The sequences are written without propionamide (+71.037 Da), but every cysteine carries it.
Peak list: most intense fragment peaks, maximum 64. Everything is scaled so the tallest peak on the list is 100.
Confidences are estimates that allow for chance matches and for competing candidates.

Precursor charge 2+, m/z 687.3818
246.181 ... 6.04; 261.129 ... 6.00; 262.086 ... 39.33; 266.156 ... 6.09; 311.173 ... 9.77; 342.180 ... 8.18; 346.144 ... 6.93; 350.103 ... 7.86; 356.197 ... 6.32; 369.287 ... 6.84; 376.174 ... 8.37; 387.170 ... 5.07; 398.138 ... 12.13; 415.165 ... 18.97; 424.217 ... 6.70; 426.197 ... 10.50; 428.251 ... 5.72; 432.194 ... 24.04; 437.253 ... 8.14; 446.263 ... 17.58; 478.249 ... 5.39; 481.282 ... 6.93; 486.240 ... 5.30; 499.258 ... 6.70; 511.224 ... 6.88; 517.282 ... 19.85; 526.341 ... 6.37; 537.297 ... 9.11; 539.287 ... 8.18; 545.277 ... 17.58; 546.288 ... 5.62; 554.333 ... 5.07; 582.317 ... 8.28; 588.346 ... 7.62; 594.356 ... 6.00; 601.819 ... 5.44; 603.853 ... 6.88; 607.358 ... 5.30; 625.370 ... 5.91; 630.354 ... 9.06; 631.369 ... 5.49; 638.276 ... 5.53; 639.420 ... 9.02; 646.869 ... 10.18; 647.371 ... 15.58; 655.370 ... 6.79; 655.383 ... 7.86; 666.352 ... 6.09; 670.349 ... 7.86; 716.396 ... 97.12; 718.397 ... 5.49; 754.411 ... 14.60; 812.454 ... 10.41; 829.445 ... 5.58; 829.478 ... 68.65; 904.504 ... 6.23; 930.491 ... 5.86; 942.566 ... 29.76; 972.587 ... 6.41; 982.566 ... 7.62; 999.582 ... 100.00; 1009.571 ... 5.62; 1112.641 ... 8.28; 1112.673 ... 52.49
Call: NM(ox)LGLLGNVAEVK [secure, 99%]
PTMs: oxidation on M2 | Mass error: +7.7 ppm | Bonds covered: 8 of 12 | Protein: Protein zer-1 homolog (ZER1, Q7Z7L7) | Species: Homo sapiens
Ion assignments: y10 = 999.58 | y7 = 716.40 | y8 = 829.48 | y11 = 1112.67 | b2 = 262.09 | y9 = 942.57 | b4 = 432.19 | a5 = 517.28 | b4-NH3 = 415.17 | y4 = 446.26 | b5 = 545.28 | y8-NH3 = 812.45 | b3-CH4SO = 311.17 | y12++ = 630.35 | GNVA internal = 342.18 | prec-CH4SO++ = 655.38 | y10-NH3 = 982.57 | y2 = 246.18 | M(ox)L internal = 261.13 | y4-H2O = 428.25

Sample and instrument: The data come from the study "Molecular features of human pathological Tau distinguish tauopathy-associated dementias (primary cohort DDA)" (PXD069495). Species: Homo sapiens. Sample details: material: cerebral cortex; clinical group: Alzheimer disease; extract: sarkosyl-insoluble fraction. Digestion enzyme: trypsin. Spectra from timsTOF Pro.